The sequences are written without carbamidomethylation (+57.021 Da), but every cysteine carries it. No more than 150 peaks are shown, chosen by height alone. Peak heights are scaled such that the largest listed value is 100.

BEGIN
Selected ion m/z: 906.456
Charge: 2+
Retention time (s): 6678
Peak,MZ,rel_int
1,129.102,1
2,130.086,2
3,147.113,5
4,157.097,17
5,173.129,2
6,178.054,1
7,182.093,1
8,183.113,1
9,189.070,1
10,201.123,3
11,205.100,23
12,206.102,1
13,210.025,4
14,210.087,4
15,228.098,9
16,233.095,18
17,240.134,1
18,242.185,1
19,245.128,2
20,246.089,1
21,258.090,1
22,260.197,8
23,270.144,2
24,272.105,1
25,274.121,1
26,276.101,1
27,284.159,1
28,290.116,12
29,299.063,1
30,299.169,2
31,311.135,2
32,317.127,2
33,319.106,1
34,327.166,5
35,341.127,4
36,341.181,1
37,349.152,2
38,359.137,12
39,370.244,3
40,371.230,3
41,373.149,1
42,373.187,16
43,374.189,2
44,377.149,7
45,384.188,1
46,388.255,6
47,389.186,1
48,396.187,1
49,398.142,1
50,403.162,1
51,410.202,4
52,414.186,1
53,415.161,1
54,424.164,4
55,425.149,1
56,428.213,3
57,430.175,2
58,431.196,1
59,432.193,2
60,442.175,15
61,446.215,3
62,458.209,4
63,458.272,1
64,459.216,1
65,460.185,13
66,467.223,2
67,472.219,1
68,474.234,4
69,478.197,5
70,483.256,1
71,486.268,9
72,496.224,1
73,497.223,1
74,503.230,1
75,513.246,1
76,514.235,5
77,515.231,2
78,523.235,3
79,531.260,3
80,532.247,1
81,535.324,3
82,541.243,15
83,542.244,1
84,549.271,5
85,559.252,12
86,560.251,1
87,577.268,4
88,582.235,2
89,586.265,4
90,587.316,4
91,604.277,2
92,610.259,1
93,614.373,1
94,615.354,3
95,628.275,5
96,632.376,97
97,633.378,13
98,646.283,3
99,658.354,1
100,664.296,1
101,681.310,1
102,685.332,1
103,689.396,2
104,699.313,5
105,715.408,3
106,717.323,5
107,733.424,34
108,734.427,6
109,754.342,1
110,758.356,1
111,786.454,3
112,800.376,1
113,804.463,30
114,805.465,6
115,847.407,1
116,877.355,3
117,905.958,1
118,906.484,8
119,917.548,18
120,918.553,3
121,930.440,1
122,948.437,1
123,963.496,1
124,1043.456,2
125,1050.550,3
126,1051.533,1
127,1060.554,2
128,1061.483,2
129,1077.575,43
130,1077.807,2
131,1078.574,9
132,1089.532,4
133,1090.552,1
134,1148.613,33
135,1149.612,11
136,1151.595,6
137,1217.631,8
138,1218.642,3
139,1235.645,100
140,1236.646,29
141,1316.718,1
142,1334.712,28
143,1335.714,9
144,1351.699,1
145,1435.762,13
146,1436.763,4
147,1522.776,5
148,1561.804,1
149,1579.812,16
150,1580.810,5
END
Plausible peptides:
#1 TMGSTVSACLATPFQIK | 0.99
Explained intensity: 78%
Bonds covered: 15 of 16
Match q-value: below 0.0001
From protein: 3-oxoacyl-[acyl-carrier-protein] synthase 1 (fabB, Q02K94)
Protein positions: 135-151
Taxon: Pseudomonas aeruginosa
Precursor neutral mass: 1810.897 Da
Order taken from the database: T1-M2
Assignments:
mz,ion
147.113,y1
260.197,y2
388.255,y3
535.324,y4
632.376,y5
733.424,y6
804.463,y7
917.548,y8
1077.575,y9
1148.613,y10
1235.645,y11
1334.712,y12
1435.762,y13
1579.812,y15
233.095,b2
290.116,b3
377.149,b4
478.197,b5
577.268,b6
664.296,b7
129.102,y1-H2O
130.086,y1-NH3
242.185,y2-H2O
370.244,y3-H2O
371.230,y3-NH3
615.354,y5-NH3
715.408,y6-H2O
786.454,y7-H2O
1060.554,y9-NH3
1217.631,y11-H2O
1561.804,y15-H2O
272.105,b3-H2O
359.137,b4-H2O
460.185,b5-H2O
559.252,b6-H2O
646.283,b7-H2O
717.323,b8-H2O
877.355,b9-H2O
1061.483,b11-H2O
205.100,a2
349.152,a4
549.271,a6
173.129,int. TV-CO
183.113,int. TV-H2O
189.070,int. MG
201.123,int. TV
245.128,int. PF
258.090,int. MGS-H2O
270.144,int. ATP
274.121,int. CL
276.101,int. MGS
319.106,int. SAC
373.187,int. PFQ
432.193,int. SACL
474.234,int. TPFQ
486.268,int. PFQI
206.102,a2 iso1
374.189,int. PFQ iso1
560.251,b6-H2O iso1
633.378,y5 iso1
734.427,y6 iso1
805.465,y7 iso1
918.553,y8 iso1
1078.574,y9 iso1
1149.612,y10 iso1
1218.642,y11-H2O iso1
1236.646,y11 iso1
1335.714,y12 iso1
1436.763,y13 iso1
1580.810,y15 iso1

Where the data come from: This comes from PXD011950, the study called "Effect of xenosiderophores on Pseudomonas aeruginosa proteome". Material from Pseudomonas aeruginosa PAO1 was analysed. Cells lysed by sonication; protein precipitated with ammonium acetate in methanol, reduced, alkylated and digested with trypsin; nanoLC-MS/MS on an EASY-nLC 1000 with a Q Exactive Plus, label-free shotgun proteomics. Sample conditions: strain: PAO1; material: cell lysate; medium: iron-starvation medium. The digestion used trypsin.